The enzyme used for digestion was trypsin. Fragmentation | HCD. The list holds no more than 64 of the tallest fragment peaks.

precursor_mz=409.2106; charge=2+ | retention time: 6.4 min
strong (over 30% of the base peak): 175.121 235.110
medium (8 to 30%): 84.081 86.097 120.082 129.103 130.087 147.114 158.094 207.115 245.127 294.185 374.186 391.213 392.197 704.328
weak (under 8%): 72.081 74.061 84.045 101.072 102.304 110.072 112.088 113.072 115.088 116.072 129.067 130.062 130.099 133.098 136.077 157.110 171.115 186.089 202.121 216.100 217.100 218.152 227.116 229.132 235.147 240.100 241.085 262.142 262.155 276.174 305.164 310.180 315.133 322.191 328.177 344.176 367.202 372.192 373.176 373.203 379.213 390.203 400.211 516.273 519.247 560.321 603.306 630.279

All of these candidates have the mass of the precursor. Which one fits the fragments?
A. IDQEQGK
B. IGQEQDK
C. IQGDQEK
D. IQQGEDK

B - IGQEQDK.

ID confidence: 99%
Assignments: 84.045 immonium E-H2O | 84.081 immonium K-NH3 | 86.097 immonium L/I | 101.072 immonium Q | 129.103 y_1-H2O | 130.087 y_1-NH3 | 147.114 y_1 | 171.115 b_2 | 262.142 y_2 | 372.192 y_3-H2O | 373.176 y_3-NH3 | 390.203 y_3 | 519.247 y_4 | 630.279 y_5-NH3 | 704.328 y_6